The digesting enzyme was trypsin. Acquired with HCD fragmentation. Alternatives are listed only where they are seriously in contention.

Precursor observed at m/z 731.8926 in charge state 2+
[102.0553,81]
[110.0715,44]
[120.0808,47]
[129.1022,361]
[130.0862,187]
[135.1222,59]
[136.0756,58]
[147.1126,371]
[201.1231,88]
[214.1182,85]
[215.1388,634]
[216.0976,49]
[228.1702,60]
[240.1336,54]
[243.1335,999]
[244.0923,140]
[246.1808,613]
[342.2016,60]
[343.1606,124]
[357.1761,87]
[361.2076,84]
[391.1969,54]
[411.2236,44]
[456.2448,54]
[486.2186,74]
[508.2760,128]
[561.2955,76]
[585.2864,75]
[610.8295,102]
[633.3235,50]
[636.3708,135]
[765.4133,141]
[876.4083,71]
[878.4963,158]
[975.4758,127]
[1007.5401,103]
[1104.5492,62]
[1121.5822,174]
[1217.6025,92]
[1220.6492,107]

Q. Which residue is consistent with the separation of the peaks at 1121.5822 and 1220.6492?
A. Subtraction gives 99.0670, which matches the residue mass of valine (V) (99.0684).

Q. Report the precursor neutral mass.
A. 1461.771 Da, the result of (m/z minus 1.00728) times 2.

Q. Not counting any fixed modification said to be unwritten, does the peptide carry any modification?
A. Negative.

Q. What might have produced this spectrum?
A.
  LEVNELEKFDVK | 0.99

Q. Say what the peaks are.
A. 102.06 (Imm-E), 120.08 (Imm-F), 129.10 (y1-H2O), 130.09 (y1-NH3), 147.11 (y1), 214.12 (internal-VN), 215.14 (a2), 216.10 (internal-NE-CO), 228.17 (y2-H2O), 243.13 (b2), 244.09 (internal-NE), 246.18 (y2), 342.20 (b3), 343.16 (internal-EVN), 357.18 (internal-NEL), 361.21 (y3), 391.20 (internal-KFD), 456.24 (b4), 486.22 (internal-NELE), 508.28 (y4), 561.30 (y9++), 585.29 (b5), 610.83 (y10++), 636.37 (y5), 765.41 (y6), 878.50 (y7), 1007.54 (y8), 1104.55 (y9-NH3), 1121.58 (y9), 1217.60 (b10), 1220.65 (y10)

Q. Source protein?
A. Lumican (Lum, P51885), residues 281 to 292.